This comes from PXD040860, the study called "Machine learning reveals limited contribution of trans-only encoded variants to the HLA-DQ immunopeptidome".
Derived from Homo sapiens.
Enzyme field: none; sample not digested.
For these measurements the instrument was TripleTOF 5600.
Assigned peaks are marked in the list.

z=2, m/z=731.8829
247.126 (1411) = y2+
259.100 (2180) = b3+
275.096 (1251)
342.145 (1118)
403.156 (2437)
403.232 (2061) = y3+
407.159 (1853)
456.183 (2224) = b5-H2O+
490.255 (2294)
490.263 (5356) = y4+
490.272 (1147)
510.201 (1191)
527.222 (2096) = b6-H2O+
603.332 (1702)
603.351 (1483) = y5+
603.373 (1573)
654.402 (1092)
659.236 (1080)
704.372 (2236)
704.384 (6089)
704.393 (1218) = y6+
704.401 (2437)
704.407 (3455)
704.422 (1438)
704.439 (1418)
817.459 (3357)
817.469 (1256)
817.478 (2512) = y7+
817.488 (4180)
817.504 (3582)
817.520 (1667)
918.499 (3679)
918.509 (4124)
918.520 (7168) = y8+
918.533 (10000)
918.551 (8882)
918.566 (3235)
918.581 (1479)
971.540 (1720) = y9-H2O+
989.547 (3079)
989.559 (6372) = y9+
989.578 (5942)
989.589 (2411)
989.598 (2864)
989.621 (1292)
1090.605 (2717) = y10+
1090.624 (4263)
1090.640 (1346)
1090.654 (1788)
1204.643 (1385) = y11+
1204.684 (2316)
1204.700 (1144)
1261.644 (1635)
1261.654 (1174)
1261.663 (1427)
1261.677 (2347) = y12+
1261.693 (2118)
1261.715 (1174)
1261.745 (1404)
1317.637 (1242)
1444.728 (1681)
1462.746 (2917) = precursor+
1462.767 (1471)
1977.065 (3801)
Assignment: NSGNTATLTISRVE, probability 0.99
Modifications: none
Molecular formula: C59H103N19O24
Calculated mass: 1461.7423 Da
Mass error: +6.1 ppm
Intensity explained: 27%
Cleavages seen: 11 of 13
From protein: Immunoglobulin lambda variable 3-21 (IGLV3-21, P80748)
Location: 84-97
Organism: Homo sapiens